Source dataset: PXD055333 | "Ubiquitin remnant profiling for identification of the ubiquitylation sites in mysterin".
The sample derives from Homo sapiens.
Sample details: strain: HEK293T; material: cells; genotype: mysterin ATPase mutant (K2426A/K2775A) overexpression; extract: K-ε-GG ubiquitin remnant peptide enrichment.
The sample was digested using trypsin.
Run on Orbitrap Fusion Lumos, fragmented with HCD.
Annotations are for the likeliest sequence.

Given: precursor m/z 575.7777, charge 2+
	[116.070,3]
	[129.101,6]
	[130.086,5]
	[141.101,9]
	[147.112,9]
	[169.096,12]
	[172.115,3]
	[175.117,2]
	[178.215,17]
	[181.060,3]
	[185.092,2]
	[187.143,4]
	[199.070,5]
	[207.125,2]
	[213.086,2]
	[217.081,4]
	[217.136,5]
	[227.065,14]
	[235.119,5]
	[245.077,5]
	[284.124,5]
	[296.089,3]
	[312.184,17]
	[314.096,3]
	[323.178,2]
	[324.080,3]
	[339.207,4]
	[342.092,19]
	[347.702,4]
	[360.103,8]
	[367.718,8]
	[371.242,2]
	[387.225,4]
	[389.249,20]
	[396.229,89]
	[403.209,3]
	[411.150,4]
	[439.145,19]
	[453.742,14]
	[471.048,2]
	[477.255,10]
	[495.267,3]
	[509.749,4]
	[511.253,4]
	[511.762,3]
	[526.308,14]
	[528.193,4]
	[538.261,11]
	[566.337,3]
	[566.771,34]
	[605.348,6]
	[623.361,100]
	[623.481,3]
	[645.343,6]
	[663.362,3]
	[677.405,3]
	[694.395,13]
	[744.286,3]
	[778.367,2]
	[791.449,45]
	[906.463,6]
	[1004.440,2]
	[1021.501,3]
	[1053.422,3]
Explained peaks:
129.10,y1-H2O
130.09,y1-NH3
141.10,internal-PA-CO
147.11,y1
169.10,internal-PA
185.09,internal-DP-CO
207.13,internal-PH-CO
213.09,internal-DP
217.08,a2
227.07,b2-H2O
235.12,internal-PH
245.08,b2
284.12,internal-DPA
312.18,y4++
342.09,b3-H2O
347.70,y5++
360.10,b3
389.25,y2
396.23,y6++
403.21,internal-PAPH
439.15,b4-H2O
453.74,y7++
477.26,internal-PHK[+114.0429]
511.25,y8++
526.31,y3
528.19,b5
566.77,prec-H2O++
605.35,y4-H2O
623.36,y4
645.34,internal-PAPHK[+114.0429]
694.40,y5
744.29,b7-H2O
791.45,y6
1004.44,b8
1021.50,y8
Rank 1: EDDPAPHK[+114.0429]K, 99%
Modifications: a diglycine remnant of ubiquitin on K8
Calculated mass: 1149.5415 Da
Precursor error: -0.5 ppm
Explained intensity: 81%
Cleavages seen: 8 of 8
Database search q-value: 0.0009
Protein: E3 ubiquitin-protein ligase RNF213 (RNF213, Q63HN8)
Location: 2870-2878
Observed mass: 1149.541 Da
Peptide ends: one end was not made by the enzyme
Order taken from the database: none